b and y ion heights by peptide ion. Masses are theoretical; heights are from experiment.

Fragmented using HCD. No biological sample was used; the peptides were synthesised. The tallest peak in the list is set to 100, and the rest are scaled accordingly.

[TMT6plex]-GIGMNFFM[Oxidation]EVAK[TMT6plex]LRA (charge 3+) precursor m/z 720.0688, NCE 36
246.156	5	y2
287.192	18	b1
359.240	9	y3
394.271	9	y5++
400.276	18	b2
443.805	41	y6++
457.297	18	b3
508.327	23	y7++
588.338	32	b4
702.381	100	b5
716.498	9	y4
787.535	27	y5
849.449	82	b6
851.455	5	y12++
879.965	5	y13++
886.604	23	y6
996.517	23	b7
1015.646	18	y7
1272.595	5	b9

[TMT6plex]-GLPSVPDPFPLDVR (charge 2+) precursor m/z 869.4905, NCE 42
175.119	25	y1
274.187	100	y2
287.192	58	b1
389.214	3	y3
400.276	44	b2
497.328	3	b3
584.361	22	b4
599.351	6	y5
683.429	10	b5
746.420	1	y6
843.472	47	y7
895.509	8	b7
1338.705	1	y12

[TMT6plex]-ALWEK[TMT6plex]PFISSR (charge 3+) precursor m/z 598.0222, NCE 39
175.119	42	y1
262.151	5	y2
301.207	53	b1
349.183	11	y3
414.291	42	b2
462.267	11	y4
532.327	42	y7++
543.839	100	b5++
596.848	16	y8++
600.371	21	b3
609.336	5	y5
665.900	47	b7++
689.888	32	y9++
706.388	53	y6
722.442	16	b8++
729.413	26	b4
746.430	42	y10++
765.958	16	b9++
809.474	26	b10++

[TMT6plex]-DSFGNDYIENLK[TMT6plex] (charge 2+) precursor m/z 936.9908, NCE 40
345.197	58	b1
376.276	48	y1
432.229	31	b2
489.360	18	y2
579.298	16	b3
603.403	21	y3
636.319	12	b4
732.445	17	y4
750.362	15	b5
845.529	8	y5
865.389	100	b6
1008.593	7	y6
1028.452	32	b7
1123.620	2	y7
1141.536	10	b8
1270.579	9	b9
1294.684	3	y9
1384.622	6	b10
1497.706	1	b11
1528.785	2	y11

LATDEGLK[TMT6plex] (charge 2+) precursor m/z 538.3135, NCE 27
185.128	35	b2
286.176	15	b3
338.216	6	y4++
376.276	92	y1
395.729	3	y5++
401.203	14	b4
446.253	44	y6++
481.771	10	y7++
489.360	28	y2
530.246	13	b5
546.381	100	y3
587.267	8	b6
675.424	35	y4
700.351	6	b7
790.451	28	y5
891.498	23	y6
962.536	4	y7

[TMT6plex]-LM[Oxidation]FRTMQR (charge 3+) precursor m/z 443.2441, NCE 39
175.119	100	y1
217.613	3	y3++
268.136	10	y4++
303.178	33	y2
343.254	78	b1
346.187	5	y5++
397.233	7	b4++
419.721	29	y6++
434.218	75	y3
490.290	30	b2
493.239	2	y7++
513.277	6	b6++
535.266	83	y4
577.307	6	b7++
637.358	2	b3

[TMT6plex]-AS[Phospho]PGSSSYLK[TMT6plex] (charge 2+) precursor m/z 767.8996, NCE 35
301.207	48	b1
376.276	69	y1
468.206	25	b2
489.360	33	y2
622.280	6	b4
652.423	19	y3
739.455	17	y4
826.487	23	y5
913.519	8	y6
970.541	10	y7
1067.593	100	y8

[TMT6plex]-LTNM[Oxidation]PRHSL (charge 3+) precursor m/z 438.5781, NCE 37
110.071	59	imm H
132.102	39	y1
219.134	37	y2
305.177	4	y5++
343.254	46	b1
356.193	14	y3
444.302	51	b2
479.771	52	b6++
512.294	6	y4
548.300	14	b7++
558.345	100	b3
591.816	5	b8++
609.347	57	y5
705.380	7	b4

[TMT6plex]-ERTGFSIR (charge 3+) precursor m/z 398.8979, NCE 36
175.119	100	y1
258.161	16	b2++
261.655	2	y4++
288.203	14	y2
308.684	1	b3++
337.195	8	b4++
359.213	17	b1
375.235	51	y3
410.729	14	b5++
418.741	11	y7++
454.245	35	b6++
522.303	23	y4
579.325	38	y5
680.373	19	y6
820.451	6	b5
836.474	3	y7
907.484	4	b6

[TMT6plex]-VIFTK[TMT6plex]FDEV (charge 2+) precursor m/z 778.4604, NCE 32
329.239	38	b1
442.323	19	b2
524.352	13	b5++
589.391	9	b3
597.886	10	b6++
655.400	100	b7++
690.439	5	b4
719.921	31	b8++
866.482	6	y5
967.530	9	y6
1114.598	15	y7
1227.682	20	y8

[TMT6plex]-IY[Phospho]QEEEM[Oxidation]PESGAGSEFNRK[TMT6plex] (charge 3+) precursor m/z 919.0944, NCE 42
343.254	100	b1
376.276	76	y1
397.248	18	y4++
532.377	13	y2
533.796	15	y7++
569.314	15	y8++
586.284	70	b2
597.825	22	y9++
641.341	36	y10++
646.420	8	y3
714.343	62	b3
754.389	50	y12++
793.488	16	y4
843.385	81	b4
922.531	8	y5
972.428	82	b5
1066.584	23	y7
1101.470	60	b6
1137.621	14	y8
1194.643	31	y9
1281.675	33	y10
1410.718	10	y11
1507.770	39	y12

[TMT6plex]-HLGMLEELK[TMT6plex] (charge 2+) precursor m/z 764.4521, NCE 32
367.229	100	b1
376.276	66	y1
480.313	54	b2
489.360	35	y2
537.335	22	b3
618.402	30	y3
668.375	33	b4
747.445	29	y4
781.459	19	b5
860.529	27	y5
910.502	21	b6
991.570	16	y6
1039.544	29	b7
1048.591	84	y7
1152.628	17	b8
1161.675	65	y8

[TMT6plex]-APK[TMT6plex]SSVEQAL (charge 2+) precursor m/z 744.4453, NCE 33
132.102	2	y1
203.139	2	y2
301.207	23	b1
331.198	2	y3
465.295	7	b5++
514.829	13	b6++
579.350	48	b7++
594.345	4	y9++
643.379	100	b8++
678.898	89	b9++
755.518	1	b3
929.582	1	b5
1028.651	4	b6
1157.693	5	b7
1187.683	20	y9

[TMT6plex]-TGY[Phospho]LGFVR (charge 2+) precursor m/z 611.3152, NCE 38
175.119	100	y1
274.187	23	y2
331.218	15	b1
388.239	8	b2
421.256	11	y3
478.277	10	y4
591.361	7	y5
631.269	20	b3
744.353	10	b4
801.375	39	b5
834.391	2	y6
891.412	13	y7
948.443	33	b6
1047.511	14	b7